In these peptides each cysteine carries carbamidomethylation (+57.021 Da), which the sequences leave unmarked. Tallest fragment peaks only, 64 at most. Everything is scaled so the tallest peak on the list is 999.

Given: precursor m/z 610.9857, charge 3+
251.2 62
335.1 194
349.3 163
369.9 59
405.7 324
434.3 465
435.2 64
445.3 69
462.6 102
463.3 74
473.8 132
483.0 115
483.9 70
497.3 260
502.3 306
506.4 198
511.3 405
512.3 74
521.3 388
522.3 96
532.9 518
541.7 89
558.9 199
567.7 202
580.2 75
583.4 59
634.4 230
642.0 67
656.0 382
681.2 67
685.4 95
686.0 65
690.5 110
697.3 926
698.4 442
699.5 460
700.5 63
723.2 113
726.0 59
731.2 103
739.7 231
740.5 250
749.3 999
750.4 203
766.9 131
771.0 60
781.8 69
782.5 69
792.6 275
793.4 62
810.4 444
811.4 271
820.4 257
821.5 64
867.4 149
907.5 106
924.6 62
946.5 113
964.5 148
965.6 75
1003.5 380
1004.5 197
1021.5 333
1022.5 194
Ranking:
- HLPYWIGGSADLSVSTK | 99%
Modifications: none
Source protein: transketolase (tktA, Q600M4)
Precursor neutral mass: 1829.935 Da
Assigned peaks:
m/z 251.2: b2
m/z 335.1: y3
m/z 349.3: b5(2+)
m/z 405.7: b6(2+)
m/z 434.3: y4
m/z 435.2: y4 isotope
m/z 445.3: y9-H2O(2+)
m/z 462.6: b8(2+)
m/z 473.8: y10-H2O(2+)
m/z 483.0: y10(2+)
m/z 497.3: b9-H2O(2+)
m/z 506.4: b9(2+)
m/z 511.3: b4 or y11(2+)
m/z 521.3: y5
m/z 522.3: y5 isotope
m/z 532.9: b10-H2O(2+)
m/z 541.7: b10(2+)
m/z 558.9: y12-H2O(2+)
m/z 567.7: y12(2+)
m/z 634.4: y6
m/z 656.0: b12(2+)
m/z 690.5: b13-H2O(2+)
m/z 697.3: b5
m/z 698.4: b5 isotope
m/z 699.5: b13(2+)
m/z 749.3: y7 or b14(2+)
m/z 792.6: b15(2+)
m/z 810.4: b6
m/z 811.4: b6 isotope
m/z 820.4: y8
m/z 821.5: y8 isotope
m/z 867.4: b7
m/z 907.5: y9
m/z 924.6: b8
m/z 946.5: y10-H2O
m/z 964.5: y10
m/z 965.6: y10 isotope
m/z 1021.5: y11
m/z 1022.5: y11 isotope

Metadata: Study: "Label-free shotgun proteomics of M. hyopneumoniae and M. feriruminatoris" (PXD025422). Organisms in this study: Mesomycoplasma hyopneumoniae 232 and Mycoplasma feriruminatoris. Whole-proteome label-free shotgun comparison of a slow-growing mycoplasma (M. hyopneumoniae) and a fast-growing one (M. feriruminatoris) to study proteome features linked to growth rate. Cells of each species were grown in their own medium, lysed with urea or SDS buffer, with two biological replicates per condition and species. Washed cell pellets lysed in urea or SDS (FASP) buffer, reduced, alkylated, digested with Lys-C then trypsin, C18 desalted; nanoLC C18 120 min gradient on LTQ-Orbitrap Velos Pro, positive DDA top-20 CID. Sample conditions: strain: 232; material: cells; medium: Hayflick medium without glucose with 0.5% sodium pyruvate; time: 48 h growth. Enzymatic digestion was performed using trypsin. Mass spectrometer: LTQ Orbitrap Velos. Fragmentation method: CID. MS2 resolution: low (0.5 m/z tolerance).